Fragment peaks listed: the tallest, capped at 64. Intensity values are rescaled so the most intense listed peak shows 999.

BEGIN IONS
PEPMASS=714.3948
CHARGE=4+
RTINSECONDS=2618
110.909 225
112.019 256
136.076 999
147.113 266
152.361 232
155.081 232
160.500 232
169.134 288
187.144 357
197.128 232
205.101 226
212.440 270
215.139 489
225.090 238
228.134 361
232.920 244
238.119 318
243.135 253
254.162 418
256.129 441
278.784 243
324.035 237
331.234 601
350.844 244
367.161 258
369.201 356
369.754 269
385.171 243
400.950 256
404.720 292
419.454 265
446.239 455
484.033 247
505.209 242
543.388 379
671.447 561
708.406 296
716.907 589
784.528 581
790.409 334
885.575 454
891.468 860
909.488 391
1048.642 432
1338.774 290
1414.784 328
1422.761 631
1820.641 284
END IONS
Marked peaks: [(136.076, "immonium Y"), (147.113, "y1"), (155.081, "internal PG"), (187.144, "internal TI-CO"), (197.128, "internal TI-H2O"), (215.139, "internal TI"), (228.134, "internal QV"), (238.119, "internal PGT-H2O"), (243.135, "internal LE"), (254.162, "b2"), (256.129, "internal PGT"), (331.234, "y3"), (369.201, "b7(2+)"), (385.171, "internal EPGT"), (404.720, "b8(2+)"), (446.239, "b9-H2O(2+)"), (543.388, "y5"), (671.447, "y6"), (716.907, "y13(2+)"), (784.528, "y7"), (885.575, "y8"), (891.468, "b9-H2O"), (909.488, "b9"), (1048.642, "y9"), (1414.784, "y13-H2O"), (1422.761, "b14")]
Leading candidate: PRPGVTEATITGLEPGTEYTIQVIALK
Assignment confidence: probable
Modified residues: none | Formula: C128H212N32O41 | Calculated mass: 2853.5488 Da | Intensity explained: 67% | Cleavages seen: 12 of 26 | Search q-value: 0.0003 | Residues the ladder does not order: P1-R2, P3-E7, I10-E14, P15-E18, V23-I24, A25-L26

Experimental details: Peptides were generated by digestion with trypsin. Data were collected on Q Exactive.